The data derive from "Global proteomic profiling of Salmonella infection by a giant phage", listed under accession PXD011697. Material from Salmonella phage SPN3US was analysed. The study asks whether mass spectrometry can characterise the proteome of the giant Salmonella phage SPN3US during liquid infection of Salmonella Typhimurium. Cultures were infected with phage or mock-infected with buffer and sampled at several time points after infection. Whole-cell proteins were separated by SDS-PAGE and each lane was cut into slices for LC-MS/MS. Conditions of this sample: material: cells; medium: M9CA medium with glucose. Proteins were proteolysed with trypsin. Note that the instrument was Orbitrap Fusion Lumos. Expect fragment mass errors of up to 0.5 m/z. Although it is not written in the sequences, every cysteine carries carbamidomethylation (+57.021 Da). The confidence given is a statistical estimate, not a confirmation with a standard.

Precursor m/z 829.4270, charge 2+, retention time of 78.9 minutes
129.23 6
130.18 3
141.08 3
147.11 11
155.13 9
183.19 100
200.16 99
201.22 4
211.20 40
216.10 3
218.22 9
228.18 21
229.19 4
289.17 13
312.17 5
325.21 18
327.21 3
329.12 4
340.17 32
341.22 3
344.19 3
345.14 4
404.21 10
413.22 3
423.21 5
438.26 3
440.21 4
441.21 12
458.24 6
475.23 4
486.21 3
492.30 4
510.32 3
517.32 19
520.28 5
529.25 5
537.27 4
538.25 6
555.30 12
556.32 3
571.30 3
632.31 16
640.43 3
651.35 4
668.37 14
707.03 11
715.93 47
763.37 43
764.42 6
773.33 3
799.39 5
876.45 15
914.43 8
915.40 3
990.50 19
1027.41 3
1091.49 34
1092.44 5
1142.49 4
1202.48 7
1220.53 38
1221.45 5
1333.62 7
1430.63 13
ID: NLPIETNIMDLDAAK (almost certain)
Modifications: none
Error: +0.1 ppm
Backbone bonds with an ion: 13 of 14
Stretches of unproven order: N1-L2
Peak identities: y(1) = 147.11 | a(2) = 200.16 | b(2)-NH3 = 211.20 | y(2) = 218.22 | b(2) = 228.18 | y(3) = 289.17 | b(3) = 325.21 | y(4) = 404.21 | b(4) = 438.26 | y(5) = 517.32 | y(10)-H2O++ = 537.27 | y(6) = 632.31 | a(6) = 640.43 | b(6)-NH3 = 651.35 | b(6) = 668.37 | y(13)-H2O++ = 707.03 | y(13)++ = 715.93 | y(7) = 763.37 | y(8) = 876.45 | y(9) = 990.50 | y(10) = 1091.49 | y(10) 13C = 1092.44 | y(11)-H2O = 1202.48 | y(11) = 1220.53 | y(11) 13C = 1221.45 | y(12) = 1333.62 | y(13) = 1430.63